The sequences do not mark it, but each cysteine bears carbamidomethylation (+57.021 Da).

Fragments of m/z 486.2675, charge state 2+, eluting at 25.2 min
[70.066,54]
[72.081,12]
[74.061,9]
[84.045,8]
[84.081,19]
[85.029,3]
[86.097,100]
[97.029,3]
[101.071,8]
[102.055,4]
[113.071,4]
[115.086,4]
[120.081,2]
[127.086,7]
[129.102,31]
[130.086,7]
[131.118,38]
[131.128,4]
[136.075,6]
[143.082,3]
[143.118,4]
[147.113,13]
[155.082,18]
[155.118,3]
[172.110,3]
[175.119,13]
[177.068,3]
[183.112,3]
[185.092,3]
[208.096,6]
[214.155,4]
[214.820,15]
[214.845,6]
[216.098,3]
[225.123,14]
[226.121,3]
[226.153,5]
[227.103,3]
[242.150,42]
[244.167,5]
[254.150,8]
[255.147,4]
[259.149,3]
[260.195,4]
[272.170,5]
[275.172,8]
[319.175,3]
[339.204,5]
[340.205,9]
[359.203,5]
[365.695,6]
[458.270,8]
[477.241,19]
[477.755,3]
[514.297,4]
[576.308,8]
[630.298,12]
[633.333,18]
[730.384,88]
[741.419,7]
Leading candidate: LQPGVGTSGR (prob. 0.99)
Theoretical neutral mass: 970.5196 Da
Explained intensity: 62%
Cleavages seen: 6 of 9
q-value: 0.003
Taxon: Homo sapiens
Neutral mass: 970.520 Da
Residues whose order the peaks leave open: L1-Q2, G6-T7, S8-G9
Labelled peaks: 175.12 y1, 319.18 y3, 477.24 y5, 576.31 y6, 633.33 y7, 730.38 y8, 365.70 y8 2+, 242.15 b2, 339.20 b3, 225.12 b2-NH3, 214.16 a2, 477.76 prec-NH3 2+, 127.09 internal PG-CO, 155.08 internal PG, 226.12 internal QP, 254.15 internal PGV, 70.07 imm. P, 72.08 imm. V, 74.06 imm. T, 84.05 imm. Q-NH3, 86.10 imm. L/I, 101.07 imm. Q

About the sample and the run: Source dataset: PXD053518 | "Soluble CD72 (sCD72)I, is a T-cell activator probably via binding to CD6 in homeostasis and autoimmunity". The material is from Homo sapiens. Protein digestion was performed with trypsin. Setup: Q Exactive HF, HCD.